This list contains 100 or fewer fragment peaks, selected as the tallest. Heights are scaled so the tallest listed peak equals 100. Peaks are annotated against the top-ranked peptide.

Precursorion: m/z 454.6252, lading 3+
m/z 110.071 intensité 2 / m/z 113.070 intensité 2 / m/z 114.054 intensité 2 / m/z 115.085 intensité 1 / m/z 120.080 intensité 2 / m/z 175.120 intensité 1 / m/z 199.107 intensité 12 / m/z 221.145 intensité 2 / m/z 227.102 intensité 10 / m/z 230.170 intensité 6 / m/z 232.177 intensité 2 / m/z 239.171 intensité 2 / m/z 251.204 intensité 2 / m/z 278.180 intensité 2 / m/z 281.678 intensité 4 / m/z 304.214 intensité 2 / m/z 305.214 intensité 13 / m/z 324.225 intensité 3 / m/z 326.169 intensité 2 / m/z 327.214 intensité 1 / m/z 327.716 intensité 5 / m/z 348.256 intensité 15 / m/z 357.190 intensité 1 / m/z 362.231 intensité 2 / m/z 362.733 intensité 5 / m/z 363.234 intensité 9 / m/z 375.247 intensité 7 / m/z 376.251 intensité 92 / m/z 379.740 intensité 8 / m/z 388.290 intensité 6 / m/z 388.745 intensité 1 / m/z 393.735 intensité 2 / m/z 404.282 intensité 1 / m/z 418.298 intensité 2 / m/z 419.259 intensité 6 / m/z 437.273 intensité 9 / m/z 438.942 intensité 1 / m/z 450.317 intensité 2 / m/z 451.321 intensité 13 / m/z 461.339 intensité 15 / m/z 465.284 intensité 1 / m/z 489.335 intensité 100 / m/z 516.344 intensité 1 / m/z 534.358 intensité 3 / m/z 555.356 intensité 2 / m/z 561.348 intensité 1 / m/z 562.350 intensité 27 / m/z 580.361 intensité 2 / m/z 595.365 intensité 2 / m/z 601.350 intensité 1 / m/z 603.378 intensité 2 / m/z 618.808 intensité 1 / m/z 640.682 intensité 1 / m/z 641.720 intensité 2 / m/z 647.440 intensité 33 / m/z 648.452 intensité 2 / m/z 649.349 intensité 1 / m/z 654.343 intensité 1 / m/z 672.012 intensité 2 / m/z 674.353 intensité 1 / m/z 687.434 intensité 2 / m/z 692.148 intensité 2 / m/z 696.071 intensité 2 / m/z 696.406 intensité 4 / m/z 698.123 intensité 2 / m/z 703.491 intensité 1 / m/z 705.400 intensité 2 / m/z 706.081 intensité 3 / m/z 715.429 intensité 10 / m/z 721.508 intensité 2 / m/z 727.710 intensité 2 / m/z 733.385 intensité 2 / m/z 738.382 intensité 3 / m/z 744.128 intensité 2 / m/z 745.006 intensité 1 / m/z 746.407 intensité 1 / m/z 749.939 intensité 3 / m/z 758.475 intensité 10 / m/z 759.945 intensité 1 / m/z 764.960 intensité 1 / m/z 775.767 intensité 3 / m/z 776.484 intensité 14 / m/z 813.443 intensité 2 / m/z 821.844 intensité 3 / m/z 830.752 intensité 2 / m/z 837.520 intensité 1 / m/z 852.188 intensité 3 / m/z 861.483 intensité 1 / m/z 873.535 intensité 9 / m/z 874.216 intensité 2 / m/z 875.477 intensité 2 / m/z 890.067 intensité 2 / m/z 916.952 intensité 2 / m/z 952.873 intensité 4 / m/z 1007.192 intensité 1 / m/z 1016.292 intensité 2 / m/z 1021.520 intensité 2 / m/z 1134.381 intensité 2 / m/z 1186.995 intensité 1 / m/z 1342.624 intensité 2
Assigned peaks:
* 451.321 = y1
* 534.358 = y2
* 647.440 = y3
* 324.225 = y3++
* 776.484 = y4
* 388.745 = y4++
* 873.535 = y5
* 437.273 = y5++
* 376.251 = b1
* 489.335 = b2
* 715.429 = b4
* 516.344 = y2-H2O
* 758.475 = y4-H2O
* 379.740 = y4-H2O++
* 348.256 = a1
* 461.339 = a2
* 687.434 = a4
* 199.107 = int PE-CO
* 227.102 = int PE
* 326.169 = int ELT(-18.01)
* 305.214 = intact tag
Candidates, best first:
1. (+304.21)-AIPELT(-18.01)K(+304.21): 0.70
2. (+304.21)-ALPELT(-18.01)K(+304.21): 0.20
The sequence fits with Ile and with Leu.

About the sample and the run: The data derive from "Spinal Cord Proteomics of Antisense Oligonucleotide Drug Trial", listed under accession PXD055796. The material is from Homo sapiens. Proteolysis was carried out with trypsin. Mass spectrometer: Orbitrap Astral. Fragmentation method: HCD.